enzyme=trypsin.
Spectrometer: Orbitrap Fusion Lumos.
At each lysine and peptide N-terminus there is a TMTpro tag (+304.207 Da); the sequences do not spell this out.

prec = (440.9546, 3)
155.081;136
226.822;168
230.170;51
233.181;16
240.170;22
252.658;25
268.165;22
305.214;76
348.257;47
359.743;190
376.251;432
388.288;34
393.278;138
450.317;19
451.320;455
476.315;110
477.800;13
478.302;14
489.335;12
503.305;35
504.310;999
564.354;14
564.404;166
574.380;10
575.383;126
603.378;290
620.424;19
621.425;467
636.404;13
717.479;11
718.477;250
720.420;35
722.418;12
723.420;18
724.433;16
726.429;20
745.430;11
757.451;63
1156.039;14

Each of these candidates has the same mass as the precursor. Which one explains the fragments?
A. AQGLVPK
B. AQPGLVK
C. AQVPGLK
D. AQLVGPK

Option C: AQVPGLK.

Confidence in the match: high
Fragment annotation: 155.08 PG internal; 268.17 PGL internal; 305.21 whole tag; 348.26 a(1); 359.74 y(4)^2+; 376.25 b(1); 451.32 y(1); 476.32 a(2); 504.31 b(2); 564.40 y(2); 575.38 a(3); 603.38 b(3); 621.43 y(3); 718.48 y(4); 757.45 b(5)